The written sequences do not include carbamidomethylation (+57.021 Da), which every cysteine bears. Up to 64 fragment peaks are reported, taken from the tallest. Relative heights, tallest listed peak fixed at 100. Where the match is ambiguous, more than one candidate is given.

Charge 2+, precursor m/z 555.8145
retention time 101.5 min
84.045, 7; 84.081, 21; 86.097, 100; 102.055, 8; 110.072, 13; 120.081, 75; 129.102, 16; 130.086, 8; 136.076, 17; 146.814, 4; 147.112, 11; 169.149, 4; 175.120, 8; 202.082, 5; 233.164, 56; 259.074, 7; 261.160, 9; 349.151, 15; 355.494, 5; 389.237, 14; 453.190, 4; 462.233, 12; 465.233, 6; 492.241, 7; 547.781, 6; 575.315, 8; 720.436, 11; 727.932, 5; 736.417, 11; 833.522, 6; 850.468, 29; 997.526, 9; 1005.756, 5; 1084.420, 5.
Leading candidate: LFNSFLIEK
Reliability: 99%
Mass error: +2.1 ppm
Share of listed intensity explained: 77%
Bonds covered: 6 of 8
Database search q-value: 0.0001
Protein: DNA topoisomerase 3 (topB, A0ABM5M4I6)
Residues: 525-533
Organism: Bacillus atrophaeus
Precursor neutral mass: 1109.614 Da
Peaks accounted for:
84.045, 7 "imm(E-H2O)"; 84.081, 21 "imm(K-NH3)"; 86.097, 100 "imm(L/I)"; 102.055, 8 "imm(E)"; 110.072, 13 "n/a"; 120.081, 75 "imm(F)"; 129.102, 16 "y_1-H2O"; 130.086, 8 "y_1-NH3"; 136.076, 17 "n/a"; 146.814, 4 "n/a"; 147.112, 11 "y_1"; 169.149, 4 "n/a"; 175.120, 8 "n/a"; 202.082, 5 "int(NS)"; 233.164, 56 "a_2"; 259.074, 7 "n/a"; 261.160, 9 "b_2"; 349.151, 15 "int(FNS)"; 355.494, 5 "n/a"; 389.237, 14 "y_3"; 453.190, 4 "n/a"; 462.233, 12 "b_4"; 465.233, 6 "n/a"; 492.241, 7 "n/a"; 547.781, 6 "n/a"; 575.315, 8 "n/a"; 720.436, 11 "n/a"; 727.932, 5 "n/a"; 736.417, 11 "y_6"; 833.522, 6 "n/a"; 850.468, 29 "y_7"; 997.526, 9 "y_8"; 1005.756, 5 "n/a"; 1084.420, 5 "n/a".

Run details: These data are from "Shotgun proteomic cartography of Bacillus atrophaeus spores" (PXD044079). Taxonomy: Bacillus atrophaeus ATCC 9372. The sample: strain: ATCC 9372; material: spores; extract: SDS-PAGE single band, trypsin digest. The protease used was trypsin. Spectrometer: Q Exactive HF.